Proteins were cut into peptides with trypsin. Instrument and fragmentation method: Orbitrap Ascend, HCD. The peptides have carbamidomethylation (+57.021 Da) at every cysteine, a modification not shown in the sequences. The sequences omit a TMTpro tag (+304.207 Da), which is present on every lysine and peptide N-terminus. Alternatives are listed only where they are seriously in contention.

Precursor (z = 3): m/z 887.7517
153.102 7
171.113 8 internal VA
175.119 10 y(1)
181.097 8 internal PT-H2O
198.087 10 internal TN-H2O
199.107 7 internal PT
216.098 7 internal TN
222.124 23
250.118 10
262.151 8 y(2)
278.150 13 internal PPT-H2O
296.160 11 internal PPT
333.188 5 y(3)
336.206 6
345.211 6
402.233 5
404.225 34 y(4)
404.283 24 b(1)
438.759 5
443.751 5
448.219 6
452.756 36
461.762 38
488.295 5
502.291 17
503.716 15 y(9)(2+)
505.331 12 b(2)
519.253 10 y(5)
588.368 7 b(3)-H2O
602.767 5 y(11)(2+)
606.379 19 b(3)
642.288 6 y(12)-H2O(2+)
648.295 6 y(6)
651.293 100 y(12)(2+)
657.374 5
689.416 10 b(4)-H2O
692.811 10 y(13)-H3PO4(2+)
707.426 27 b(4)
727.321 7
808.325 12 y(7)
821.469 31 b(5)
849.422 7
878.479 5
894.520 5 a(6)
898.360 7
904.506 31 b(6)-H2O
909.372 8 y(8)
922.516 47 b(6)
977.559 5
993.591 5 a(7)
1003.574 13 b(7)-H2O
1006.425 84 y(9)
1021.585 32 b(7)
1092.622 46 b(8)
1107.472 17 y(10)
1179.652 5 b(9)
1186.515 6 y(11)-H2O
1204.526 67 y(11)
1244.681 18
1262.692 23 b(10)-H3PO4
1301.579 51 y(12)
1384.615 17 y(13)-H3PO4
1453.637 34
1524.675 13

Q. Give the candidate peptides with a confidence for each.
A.
* VTTTNTVAST(+79.97)PPTPTCEDAASR, 99%

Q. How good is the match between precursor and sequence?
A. We calculate m/z 887.7515, so the error is +0.3 ppm.